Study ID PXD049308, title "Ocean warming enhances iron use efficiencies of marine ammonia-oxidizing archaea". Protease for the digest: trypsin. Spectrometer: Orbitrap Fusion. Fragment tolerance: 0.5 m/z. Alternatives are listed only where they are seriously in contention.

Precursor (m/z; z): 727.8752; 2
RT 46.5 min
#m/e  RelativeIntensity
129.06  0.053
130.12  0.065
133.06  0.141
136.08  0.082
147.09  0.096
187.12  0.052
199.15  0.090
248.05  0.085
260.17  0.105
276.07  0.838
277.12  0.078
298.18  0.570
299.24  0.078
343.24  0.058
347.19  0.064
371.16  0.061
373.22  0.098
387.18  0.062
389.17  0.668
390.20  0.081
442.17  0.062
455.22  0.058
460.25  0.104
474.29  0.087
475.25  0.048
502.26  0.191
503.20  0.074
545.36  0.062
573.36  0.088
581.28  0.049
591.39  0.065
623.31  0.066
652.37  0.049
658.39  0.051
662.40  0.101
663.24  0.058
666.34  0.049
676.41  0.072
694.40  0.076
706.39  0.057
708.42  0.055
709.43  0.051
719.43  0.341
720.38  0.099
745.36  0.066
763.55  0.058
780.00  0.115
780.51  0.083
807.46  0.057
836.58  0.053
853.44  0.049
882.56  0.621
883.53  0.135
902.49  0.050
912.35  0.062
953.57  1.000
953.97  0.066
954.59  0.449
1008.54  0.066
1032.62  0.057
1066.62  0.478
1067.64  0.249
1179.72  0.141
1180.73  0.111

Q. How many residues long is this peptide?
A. The peptide is 13 residues long.

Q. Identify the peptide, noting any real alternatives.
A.
- DC[Carbamidomethyl]LIAYGASMILK (99%)

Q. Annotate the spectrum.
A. {"147.09": "y1 +K", "260.17": "y2 +L", "373.22": "y3 +I", "591.39": "y5 +SM", "662.40": "y6 +A", "719.43": "y7 +G", "882.56": "y8 +Y", "953.57": "y9 +A", "1066.62": "y10 +I", "1179.72": "y11 +L", "276.07": "b2 +DC[Carbamidomethyl]", "389.17": "b3 +L", "502.26": "b4 +I", "129.06": "y1-H2O", "130.12": "y1-NH3", "371.16": "b3-H2O", "248.05": "a2", "474.29": "a4", "545.36": "a5", "708.42": "a6", "573.36": "b5 or y5-H2O", "136.08": "imm Y", "390.20": "b3 M+1", "503.20": "b4 M+1", "663.24": "y6 M+1", "720.38": "y7 M+1", "883.53": "y8 M+1", "1067.64": "y10 M+1", "1180.73": "y11 M+1"}

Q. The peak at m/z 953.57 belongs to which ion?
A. That peak, m/z 953.57, is y9: the last 9 residues (AYGASMILK), charge 1+.

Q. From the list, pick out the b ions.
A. b2, b3 and b4.

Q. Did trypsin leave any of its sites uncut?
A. None present.